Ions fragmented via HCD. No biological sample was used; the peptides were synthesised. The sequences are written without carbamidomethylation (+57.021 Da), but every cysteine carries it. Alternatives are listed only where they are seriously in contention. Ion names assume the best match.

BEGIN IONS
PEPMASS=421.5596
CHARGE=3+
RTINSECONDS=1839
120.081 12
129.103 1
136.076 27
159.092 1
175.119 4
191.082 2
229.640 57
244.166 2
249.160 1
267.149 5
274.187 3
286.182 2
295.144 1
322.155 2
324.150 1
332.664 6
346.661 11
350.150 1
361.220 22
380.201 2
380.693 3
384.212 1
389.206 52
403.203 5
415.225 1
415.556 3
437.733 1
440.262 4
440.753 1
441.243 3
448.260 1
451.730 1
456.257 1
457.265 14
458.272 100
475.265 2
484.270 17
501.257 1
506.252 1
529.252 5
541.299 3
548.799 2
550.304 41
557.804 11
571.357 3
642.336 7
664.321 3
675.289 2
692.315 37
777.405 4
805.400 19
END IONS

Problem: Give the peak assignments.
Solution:
* 136.08 = Imm-Y
* 159.09 = Imm-W
* 175.12 = y1+
* 229.64 = y4++
* 274.19 = y2+
* 286.18 = y5++
* 322.16 = a2+
* 346.66 = b5++
* 350.15 = b2+
* 361.22 = y3+
* 403.20 = b6++
* 415.56 = parent-H2O+++
* 440.26 = y4-H2O+
* 441.24 = y4-NH3+
* 448.26 = y8-H2O++
* 451.73 = b7++
* 456.26 = internal RGEL
* 457.27 = y8++
* 458.27 = y4+
* 506.25 = b3+
* 529.25 = internal WRGE
* 541.30 = y9-H2O++
* 550.30 = y9++
* 571.36 = y5+
* 664.32 = a5+
* 675.29 = b5-NH3+
* 692.32 = b5+
* 777.41 = a6+
* 805.40 = b6+

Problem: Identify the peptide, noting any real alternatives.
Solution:
* YWRGELPSVR	0.99

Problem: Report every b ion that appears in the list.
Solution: b2, b3, b5, b6 and b7.

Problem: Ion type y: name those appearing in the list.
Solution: y1, y2, y3, y4, y5, y8 and y9.

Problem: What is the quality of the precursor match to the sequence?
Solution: A theoretical m/z of 421.5595 puts the error at +0.2 ppm.